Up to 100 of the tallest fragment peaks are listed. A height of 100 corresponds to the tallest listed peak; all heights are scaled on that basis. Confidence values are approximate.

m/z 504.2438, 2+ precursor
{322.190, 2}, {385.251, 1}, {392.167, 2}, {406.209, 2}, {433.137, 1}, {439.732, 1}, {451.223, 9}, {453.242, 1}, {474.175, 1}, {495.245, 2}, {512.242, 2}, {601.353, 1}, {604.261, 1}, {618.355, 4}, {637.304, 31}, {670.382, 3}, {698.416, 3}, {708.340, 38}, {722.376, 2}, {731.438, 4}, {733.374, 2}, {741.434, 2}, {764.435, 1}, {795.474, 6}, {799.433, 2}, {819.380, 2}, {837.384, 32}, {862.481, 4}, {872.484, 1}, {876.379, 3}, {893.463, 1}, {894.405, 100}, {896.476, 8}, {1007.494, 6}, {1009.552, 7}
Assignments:
451.223 → y3
495.245 → precursor-H2O++
637.304 → y4
708.340 → y5
819.380 → y6-H2O
837.384 → y6
894.405 → y7
1007.494 → precursor
Putative peptide: LGEAWEFR
Reliability: confident, 99%
Other candidates: none in contention
Elemental formula: C47H66N12O13
Monoisotopic mass: 1006.4872 Da
Intensity explained: 76%
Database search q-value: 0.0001
From protein: Amidohydrolase 3 domain-containing protein (PDIGIT_LOCUS11048, A0A9W4ULK8)
Residues: 296-303
Taxon: Periconia digitata
Residues the ladder does not order: E6-R8

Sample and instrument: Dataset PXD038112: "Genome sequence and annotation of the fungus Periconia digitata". Material from Periconia digitata was analysed. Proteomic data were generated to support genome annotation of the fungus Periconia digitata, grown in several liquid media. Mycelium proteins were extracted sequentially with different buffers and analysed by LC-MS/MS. The sample: strain: Y3 (CNCM I-4278); material: mycelium. enzyme=trypsin. MS used: timsTOF Pro.